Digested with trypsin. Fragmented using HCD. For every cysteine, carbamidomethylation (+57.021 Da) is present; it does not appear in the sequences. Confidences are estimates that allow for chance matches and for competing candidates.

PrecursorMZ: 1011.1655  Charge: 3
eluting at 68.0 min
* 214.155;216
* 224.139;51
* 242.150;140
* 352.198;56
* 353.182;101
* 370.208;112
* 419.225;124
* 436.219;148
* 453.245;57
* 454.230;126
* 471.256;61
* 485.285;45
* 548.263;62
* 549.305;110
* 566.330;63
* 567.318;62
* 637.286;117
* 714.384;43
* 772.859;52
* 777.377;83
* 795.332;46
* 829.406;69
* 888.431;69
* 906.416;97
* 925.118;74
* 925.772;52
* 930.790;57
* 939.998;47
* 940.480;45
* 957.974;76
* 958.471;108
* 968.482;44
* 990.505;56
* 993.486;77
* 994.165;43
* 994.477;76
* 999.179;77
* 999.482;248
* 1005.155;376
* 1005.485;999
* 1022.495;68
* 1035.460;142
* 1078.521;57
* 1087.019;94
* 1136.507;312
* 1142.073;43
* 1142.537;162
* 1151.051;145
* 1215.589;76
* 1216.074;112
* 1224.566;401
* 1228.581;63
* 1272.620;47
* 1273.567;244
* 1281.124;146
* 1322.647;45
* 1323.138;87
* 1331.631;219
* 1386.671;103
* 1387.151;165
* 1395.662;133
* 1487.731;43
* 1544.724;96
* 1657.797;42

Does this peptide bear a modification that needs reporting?
No modifications to list.

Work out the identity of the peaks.
y4	419.225
y5 +E	548.263
y7 +TQ	777.377
y8 +E	906.416
y9 +E	1035.460
y10 +T	1136.507
y11 +H	1273.567
y11(2+)	637.286
y14 +GTL	1544.724
y14(2+)	772.859
y15 +L	1657.797
y15(2+)	829.406
y17(2+) +KE	957.974
y18(2+) +E	1022.495
y19(2+) +E	1087.019
y20(2+) +Q	1151.051
y22(2+) +LF	1281.124
y24(2+) +QT	1395.662
y24(3+)	930.790
y25(3+) +L	968.482
b2 +QL	242.150
b3 +Q	370.208
b4 +T	471.256
y20-NH3(2+)	1142.537
y21-NH3(2+)	1216.074
y22-NH3(2+)	1272.620
y23-H2O(2+)	1322.647
y23-NH3(2+)	1323.138
y24-NH3(2+)	1387.151
b2-H2O	224.139
b3-H2O	352.198
b3-NH3	353.182
b4-H2O	453.245
b4-NH3	454.230
b5-H2O	566.330
b5-NH3	567.318
b6-NH3	714.384
b17-NH3(2+)	990.505
a2	214.155
precursor-H2O(3+)	1005.155
precursor-NH3(3+)	1005.485
y17(2+) 13C	958.471

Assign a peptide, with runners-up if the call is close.
QLQTLFQEEKELGTLHTEETQEGSQK (confidence 99%)